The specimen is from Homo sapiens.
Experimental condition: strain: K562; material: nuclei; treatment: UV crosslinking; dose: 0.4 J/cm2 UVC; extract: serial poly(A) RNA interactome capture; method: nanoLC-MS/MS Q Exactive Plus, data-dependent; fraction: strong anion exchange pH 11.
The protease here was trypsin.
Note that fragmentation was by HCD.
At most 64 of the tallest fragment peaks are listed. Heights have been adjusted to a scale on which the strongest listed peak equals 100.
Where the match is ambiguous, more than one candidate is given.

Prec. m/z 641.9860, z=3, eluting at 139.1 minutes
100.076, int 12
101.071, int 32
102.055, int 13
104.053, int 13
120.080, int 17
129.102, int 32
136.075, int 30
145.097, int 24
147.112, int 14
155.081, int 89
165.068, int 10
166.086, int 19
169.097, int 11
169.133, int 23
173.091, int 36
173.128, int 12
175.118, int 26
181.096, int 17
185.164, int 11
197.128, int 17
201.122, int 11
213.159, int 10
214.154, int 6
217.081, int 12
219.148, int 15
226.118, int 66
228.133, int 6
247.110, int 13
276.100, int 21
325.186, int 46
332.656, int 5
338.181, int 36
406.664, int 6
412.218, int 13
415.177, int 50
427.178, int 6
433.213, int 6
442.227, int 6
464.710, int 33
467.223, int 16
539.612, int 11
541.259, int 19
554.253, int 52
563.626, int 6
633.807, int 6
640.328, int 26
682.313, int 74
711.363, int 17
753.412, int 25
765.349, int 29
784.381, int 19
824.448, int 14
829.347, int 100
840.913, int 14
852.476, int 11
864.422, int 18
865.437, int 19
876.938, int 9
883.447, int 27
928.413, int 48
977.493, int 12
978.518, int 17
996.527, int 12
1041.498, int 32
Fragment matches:
y1 175.12
y2 338.18
y3 467.22
y4 554.25
y5 682.31
y6 829.35
y6^2 415.18
y7 928.41
y7^2 464.71
y8 1041.50
y14^2 840.91
b2 173.09
b8 784.38
b9 883.45
b10 996.53
y5-H2O^2 332.66
y6-CH4SO 765.35
y6-NH3^2 406.66
y7-CH4SO 864.42
b2-H2O 155.08
b3-H2O 226.12
b9-H2O 865.44
b10-H2O 978.52
a2 145.10
internal AP 169.10
internal PV-CO 169.13
internal VL-CO 185.16
internal PV 197.13
internal VL 213.16
internal SE 217.08
internal VQ 228.13
internal VM[+15.9949] 247.11
internal M[+15.9949]Q 276.10
internal PVQ 325.19
internal PVQS 412.22
internal PVQSE 541.26
internal PVQSEV 640.33
immonium Q 101.07
immonium E 102.06
immonium M 104.05
immonium Y 136.08
Suggested sequence: ATAPVQSEVLVM[+15.9949]QSEYR (confidence 0.99)
Mods: oxidation on M12
Chemical formula: C82H134N22O29S
Precursor mass error: -2.4 ppm
Share of listed intensity explained: 80%
Backbone bonds with an ion: 11 of 16
Organism: Homo sapiens
Order not shown by the fragments: A1-T2, P4-E8